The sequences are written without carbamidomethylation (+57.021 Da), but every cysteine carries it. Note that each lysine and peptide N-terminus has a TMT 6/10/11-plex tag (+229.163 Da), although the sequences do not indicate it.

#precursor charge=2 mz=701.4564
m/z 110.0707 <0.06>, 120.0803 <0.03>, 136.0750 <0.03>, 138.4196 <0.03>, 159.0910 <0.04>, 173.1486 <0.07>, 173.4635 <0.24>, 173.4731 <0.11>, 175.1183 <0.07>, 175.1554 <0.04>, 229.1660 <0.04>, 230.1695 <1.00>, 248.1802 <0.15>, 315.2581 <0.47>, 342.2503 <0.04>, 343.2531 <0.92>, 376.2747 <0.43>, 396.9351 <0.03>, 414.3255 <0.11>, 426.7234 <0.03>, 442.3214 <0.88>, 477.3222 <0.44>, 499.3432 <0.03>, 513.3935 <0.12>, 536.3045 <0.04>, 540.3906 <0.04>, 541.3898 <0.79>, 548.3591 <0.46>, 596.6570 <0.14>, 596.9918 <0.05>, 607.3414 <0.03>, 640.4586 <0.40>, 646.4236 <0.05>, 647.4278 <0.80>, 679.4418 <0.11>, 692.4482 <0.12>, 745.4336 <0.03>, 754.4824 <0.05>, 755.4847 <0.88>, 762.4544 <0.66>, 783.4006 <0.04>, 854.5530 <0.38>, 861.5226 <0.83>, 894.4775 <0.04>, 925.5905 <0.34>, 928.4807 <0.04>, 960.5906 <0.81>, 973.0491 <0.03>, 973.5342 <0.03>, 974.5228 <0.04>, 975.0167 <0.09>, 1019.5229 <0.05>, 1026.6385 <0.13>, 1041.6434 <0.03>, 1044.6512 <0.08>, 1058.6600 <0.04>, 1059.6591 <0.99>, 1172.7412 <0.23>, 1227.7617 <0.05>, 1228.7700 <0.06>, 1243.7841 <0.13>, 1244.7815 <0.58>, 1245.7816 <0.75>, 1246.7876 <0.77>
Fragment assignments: y1 +K (376.2747); y2 +T (477.3222); y3 +A (548.3591); y4 +V (647.4278); y5 +D (762.4544); y6 +V (861.5226); y7 +V (960.5906); y8 +V (1059.6591); b1 +I (343.2531); b2 +V (442.3214); b3 +V (541.3898); b4 +V (640.4586); b5 +D (755.4847); b6 +V (854.5530); b7 +A (925.5905); b8 +T (1026.6385); y5-17 (745.4336); y8-18 (1041.6434); a1 (315.2581); a2 (414.3255); a3 (513.3935); precursor-18^2 (692.4482); tag ion (230.1695)
What it could be:
* IVVVDVATK (99%)
Modifications: only the fixed ones
Molecular formula: C59[13C]8H118N12[15N]2O17
Monoisotopic mass: 1400.9008 Da
Share of listed intensity explained: 72%
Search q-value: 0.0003
Source protein: Probable dipeptidyl-aminopeptidase B (CTHT_0021920, G0S3Y9)
Residues: 317-325

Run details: The biological material was derived from Thermochaetoides thermophila. Enzyme used for proteolysis: trypsin. Instrument used: Q Exactive Plus. Fragmentation used: HCD.